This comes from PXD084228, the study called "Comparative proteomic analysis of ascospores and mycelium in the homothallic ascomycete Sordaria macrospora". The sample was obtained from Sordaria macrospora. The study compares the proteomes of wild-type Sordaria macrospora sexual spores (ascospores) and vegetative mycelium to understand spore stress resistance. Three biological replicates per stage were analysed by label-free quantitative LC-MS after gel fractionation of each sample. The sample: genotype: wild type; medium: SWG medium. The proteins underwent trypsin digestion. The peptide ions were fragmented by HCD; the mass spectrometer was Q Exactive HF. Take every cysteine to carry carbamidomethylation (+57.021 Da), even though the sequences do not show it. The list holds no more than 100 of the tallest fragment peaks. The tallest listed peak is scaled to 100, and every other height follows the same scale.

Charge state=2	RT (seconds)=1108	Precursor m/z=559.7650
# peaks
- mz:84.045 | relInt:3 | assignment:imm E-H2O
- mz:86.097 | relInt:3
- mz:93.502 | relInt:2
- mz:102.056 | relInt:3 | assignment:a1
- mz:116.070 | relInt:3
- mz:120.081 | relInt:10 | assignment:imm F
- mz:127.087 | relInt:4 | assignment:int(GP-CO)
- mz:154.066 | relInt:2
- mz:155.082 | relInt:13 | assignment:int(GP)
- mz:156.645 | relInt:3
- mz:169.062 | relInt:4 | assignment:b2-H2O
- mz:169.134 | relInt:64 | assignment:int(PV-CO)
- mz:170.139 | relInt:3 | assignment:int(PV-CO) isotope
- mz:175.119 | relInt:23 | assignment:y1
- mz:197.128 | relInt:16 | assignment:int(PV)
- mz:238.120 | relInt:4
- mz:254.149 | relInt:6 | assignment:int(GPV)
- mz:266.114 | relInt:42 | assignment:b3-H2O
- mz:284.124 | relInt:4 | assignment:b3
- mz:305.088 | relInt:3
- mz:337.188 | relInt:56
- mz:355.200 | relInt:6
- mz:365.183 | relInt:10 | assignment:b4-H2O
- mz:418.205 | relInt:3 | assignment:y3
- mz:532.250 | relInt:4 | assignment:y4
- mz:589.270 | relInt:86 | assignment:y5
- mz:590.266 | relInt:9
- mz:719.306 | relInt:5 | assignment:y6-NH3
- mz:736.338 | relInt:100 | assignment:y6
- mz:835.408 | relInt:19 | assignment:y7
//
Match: EGPVFGNQDR
Conf.: confident, 99%
Lower-ranked matches: -
Monoisotopic mass: 1117.5152 Da
Precursor mass error: +0.2 ppm
Bond coverage: 6 of 9
Organism: Sordaria macrospora